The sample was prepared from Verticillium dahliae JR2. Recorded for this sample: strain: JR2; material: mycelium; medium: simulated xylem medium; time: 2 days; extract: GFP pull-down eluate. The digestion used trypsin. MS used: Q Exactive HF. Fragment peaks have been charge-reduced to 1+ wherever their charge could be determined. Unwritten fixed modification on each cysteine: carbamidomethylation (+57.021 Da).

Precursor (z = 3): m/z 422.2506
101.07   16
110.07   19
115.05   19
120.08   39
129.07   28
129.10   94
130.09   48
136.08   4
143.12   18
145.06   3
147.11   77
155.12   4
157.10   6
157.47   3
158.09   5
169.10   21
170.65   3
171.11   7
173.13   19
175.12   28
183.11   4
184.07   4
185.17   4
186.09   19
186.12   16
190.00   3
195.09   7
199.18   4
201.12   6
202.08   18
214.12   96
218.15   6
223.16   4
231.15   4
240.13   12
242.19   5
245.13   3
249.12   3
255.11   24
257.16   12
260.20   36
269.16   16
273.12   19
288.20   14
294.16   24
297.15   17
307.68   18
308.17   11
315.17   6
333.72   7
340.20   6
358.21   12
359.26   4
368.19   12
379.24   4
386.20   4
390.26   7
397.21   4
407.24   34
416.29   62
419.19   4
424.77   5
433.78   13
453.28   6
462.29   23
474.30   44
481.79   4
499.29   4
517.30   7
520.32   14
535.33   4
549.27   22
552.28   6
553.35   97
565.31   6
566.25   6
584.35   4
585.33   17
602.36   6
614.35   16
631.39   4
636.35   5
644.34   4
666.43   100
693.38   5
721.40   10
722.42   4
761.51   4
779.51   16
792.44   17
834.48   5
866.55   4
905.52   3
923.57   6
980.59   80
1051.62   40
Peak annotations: int(AG-CO) (101.07) | H immonium (110.07) | b2 (115.05) | int(AG) (129.07) | y1-H2O (129.10) | y1-NH3 (130.09) | int(VA-CO) (143.12) | int(GS) (145.06) | y1 (147.11) | int(GV) (157.10) | int(VA) (171.11) | int(SI-CO) (173.13) | int(SI-H2O) (183.11) | int(GGS-H2O) (184.07) | int(AGG) (186.09) | a3 (186.12) | int(HG) (195.09) | int(SI) (201.12) | int(GGS) (202.08) | b3 (214.12) | y2-H2O (242.19) | y2 (260.20) | int(AGGS) (273.12) | int(HGV) (294.16) | int(LHG) (308.17) | int(GGSI) (315.17) | y6²⁺ (333.72) | y3 (359.26) | y7²⁺ (390.26) | int(LHGV) (407.24) | y4 (416.29) | y8-H2O²⁺ (424.77) | y8²⁺ (433.78) | y9-H2O²⁺ (453.28) | y9²⁺ (462.29) | y10-H2O²⁺ (481.79) | y5 (553.35) | y6 (666.43) | y7 (779.51) | y8 (866.55) | y9 (923.57) | y10 (980.59) | y11 (1051.62)
Candidates, best first:
1. GGVAGGSILHGVLK (prob. 99%)
PTMs: none
Calculated mass: 1263.7299 Da
Mass error: +0.0 ppm
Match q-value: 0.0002
Source protein: Eukaryotic translation initiation factor 2 subunit gamma (BJF96_g4736, A0A2J8CYL5)
Protein positions: 317-330
Protein's organism: Verticillium dahliae
Stretches of unproven order: none